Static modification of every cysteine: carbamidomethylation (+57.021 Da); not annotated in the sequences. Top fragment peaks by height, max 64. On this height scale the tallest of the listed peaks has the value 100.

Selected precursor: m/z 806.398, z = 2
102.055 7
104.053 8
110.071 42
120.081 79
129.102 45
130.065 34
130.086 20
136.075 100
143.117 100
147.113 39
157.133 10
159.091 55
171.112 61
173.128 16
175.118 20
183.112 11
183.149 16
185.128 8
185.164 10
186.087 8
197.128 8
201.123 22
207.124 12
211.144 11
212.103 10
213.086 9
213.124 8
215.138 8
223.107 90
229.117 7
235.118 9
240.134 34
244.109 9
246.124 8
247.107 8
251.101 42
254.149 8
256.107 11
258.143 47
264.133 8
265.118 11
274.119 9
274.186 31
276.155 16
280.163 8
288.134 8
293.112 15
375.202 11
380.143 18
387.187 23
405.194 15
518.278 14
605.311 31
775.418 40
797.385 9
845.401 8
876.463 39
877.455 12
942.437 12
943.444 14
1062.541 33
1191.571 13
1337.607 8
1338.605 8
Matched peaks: {"102.055": "immonium E", "129.102": "y1-18", "130.086": "y1-17", "136.075": "immonium Y", "143.117": "a2", "147.113": "y1", "159.091": "immonium W", "171.112": "b2", "173.128": "IS-28 internal", "183.112": "IS-18 internal", "201.123": "IS internal", "223.107": "SY-28 internal", "240.134": "b3-18", "251.101": "SY internal", "258.143": "b3", "265.118": "YE-28 internal", "276.155": "y2", "288.134": "WT internal", "293.112": "YE internal", "380.143": "SYE internal", "387.187": "y3-18", "405.194": "y3", "518.278": "y4", "605.311": "y5", "775.418": "y7", "797.385": "parent-18^2+", "876.463": "y8", "1062.541": "y9", "1191.571": "y10", "1337.607": "y11-17", "1338.605": "y11-17 iso1"}
Ranking:
* GISYEWTGLSLEEK	almost certain
Modifications: none
Chemical formula: C73H110N16O25
Monoisotopic mass: 1610.7828 Da
Share of listed intensity explained: 68%
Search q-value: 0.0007
Residues whose order the peaks leave open: G1-I2, G8-L9

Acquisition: The proteins had been digested by trypsin. Peptides were fragmented with HCD and the spectra were recorded on Q Exactive.